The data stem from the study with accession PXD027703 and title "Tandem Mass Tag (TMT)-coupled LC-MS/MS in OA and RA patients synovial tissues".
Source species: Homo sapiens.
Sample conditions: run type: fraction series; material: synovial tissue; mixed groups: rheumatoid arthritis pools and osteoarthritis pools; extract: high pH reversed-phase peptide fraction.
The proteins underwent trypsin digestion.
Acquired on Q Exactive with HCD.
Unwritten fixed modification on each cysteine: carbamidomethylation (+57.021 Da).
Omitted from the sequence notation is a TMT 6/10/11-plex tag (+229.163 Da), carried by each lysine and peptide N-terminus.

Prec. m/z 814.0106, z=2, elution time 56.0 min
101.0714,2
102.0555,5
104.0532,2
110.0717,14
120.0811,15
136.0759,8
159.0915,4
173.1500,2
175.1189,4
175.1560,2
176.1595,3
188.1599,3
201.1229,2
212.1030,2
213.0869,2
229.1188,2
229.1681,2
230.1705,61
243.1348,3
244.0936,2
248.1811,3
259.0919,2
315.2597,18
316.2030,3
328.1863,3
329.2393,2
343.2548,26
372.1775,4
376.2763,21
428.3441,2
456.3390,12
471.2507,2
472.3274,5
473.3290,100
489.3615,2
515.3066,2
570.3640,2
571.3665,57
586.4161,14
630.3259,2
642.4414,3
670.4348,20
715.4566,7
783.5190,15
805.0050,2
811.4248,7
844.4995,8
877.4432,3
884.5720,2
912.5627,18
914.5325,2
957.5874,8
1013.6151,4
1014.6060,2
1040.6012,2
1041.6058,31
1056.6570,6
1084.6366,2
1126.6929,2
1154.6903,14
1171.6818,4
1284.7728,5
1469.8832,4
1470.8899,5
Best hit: ILDVLEEIPK
Estimated probability: 99%
PTMs: only the fixed ones
Precursor error: +3.5 ppm
Bond coverage: 9 of 9
Taxon: Homo sapiens
Precursor neutral mass: 1626.007 Da
Order not fixed by the main ion series: none
Matched peaks:
  376.2763 y1
  473.3290 y2
  586.4161 y3
  715.4566 y4
  844.4995 y5
  957.5874 y6
  1056.6570 y7
  1171.6818 y8
  1284.7728 y9
  343.2548 b1
  456.3390 b2
  571.3665 b3
  670.4348 b4
  783.5190 b5
  912.5627 b6
  1041.6058 b7
  1154.6903 b8
  315.2597 a1
  428.3441 a2
  642.4414 a4
  884.5720 a6
  1013.6151 a7
  1126.6929 a8
  805.0050 p-H2O++
  201.1229 int. LD-CO
  229.1188 int. LD
  243.1348 int. LE
  259.0919 int. EE
  328.1863 int. LDV
  372.1775 int. LEE
  102.0555 immonium E
  230.1705 intact tag